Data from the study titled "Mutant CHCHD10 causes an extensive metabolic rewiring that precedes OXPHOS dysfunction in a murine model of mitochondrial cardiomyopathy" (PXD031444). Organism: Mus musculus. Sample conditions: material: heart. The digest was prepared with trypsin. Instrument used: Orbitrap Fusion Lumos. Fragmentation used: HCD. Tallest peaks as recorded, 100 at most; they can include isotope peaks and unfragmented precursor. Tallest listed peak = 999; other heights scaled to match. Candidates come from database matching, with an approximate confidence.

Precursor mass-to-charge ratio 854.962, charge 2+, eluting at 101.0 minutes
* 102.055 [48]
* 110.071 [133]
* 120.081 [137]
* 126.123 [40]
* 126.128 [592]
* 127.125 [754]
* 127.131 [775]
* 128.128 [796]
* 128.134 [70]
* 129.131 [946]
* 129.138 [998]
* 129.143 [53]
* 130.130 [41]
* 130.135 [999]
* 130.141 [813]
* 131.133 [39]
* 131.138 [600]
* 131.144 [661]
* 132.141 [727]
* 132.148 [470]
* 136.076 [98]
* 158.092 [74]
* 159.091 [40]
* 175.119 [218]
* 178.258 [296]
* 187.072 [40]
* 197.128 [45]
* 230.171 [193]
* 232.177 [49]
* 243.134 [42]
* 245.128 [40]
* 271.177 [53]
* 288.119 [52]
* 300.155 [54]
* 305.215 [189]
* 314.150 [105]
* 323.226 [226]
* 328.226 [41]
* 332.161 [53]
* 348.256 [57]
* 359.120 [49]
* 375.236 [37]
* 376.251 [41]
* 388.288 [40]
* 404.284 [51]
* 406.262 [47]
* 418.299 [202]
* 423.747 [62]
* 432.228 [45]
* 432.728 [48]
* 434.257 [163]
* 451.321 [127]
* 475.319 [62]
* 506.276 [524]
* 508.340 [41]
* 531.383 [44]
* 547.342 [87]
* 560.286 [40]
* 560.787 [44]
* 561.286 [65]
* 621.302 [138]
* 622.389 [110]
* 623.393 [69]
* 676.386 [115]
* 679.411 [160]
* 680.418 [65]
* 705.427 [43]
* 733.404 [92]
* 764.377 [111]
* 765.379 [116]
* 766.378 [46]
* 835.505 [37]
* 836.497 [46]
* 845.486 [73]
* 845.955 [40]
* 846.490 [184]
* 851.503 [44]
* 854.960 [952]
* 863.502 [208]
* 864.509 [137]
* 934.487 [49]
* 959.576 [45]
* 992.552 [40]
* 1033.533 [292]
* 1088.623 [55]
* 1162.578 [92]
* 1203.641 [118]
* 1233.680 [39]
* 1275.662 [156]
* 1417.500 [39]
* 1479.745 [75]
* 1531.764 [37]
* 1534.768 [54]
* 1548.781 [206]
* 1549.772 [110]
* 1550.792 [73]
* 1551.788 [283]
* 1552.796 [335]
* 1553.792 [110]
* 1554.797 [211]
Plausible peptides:
#1 [TMTpro]-ELEGLLEDMSIR (high)
PTMs: a TMTpro tag on the N-terminus | Chemical formula: C67[13C]7H126N16[15N]2O25S | Explained intensity: 71% | From protein: Transport and Golgi organization protein 1 homolog (Mia3, Q8BI84) | Position in protein: 928-939 | Observed mass: 1707.909 Da | Order not shown by the fragments: S10-I11
Explained peaks:
y(1)	175.119
y(3)	375.236
y(4)	506.276
y(5)	621.302
y(9)	1033.533
y(10)	1162.578
y(11)	1275.662
b(1)	434.257
b(2)	547.342
b(3)	676.386
b(4)	733.404
b(5)	846.490
b(6)	959.576
b(7)	1088.623
b(8)	1203.641
y(1)-NH3	158.092
y(2)-NH3	271.177
a(1)	406.262
parent-H2O++	845.955
parent++	854.960
LEG internal	300.155
MSI internal	332.161
imm E	102.055
intact tag	305.215
tag reporter	126.123
tag reporter	126.128
tag reporter	127.125
tag reporter	127.131
tag reporter	128.128
tag reporter	128.134
tag reporter	129.131
tag reporter	129.138
tag reporter	129.143
tag reporter	130.130
tag reporter	130.135
tag reporter	130.141
tag reporter	131.133
tag reporter	131.138
tag reporter	131.144
tag reporter	132.141
tag reporter	132.148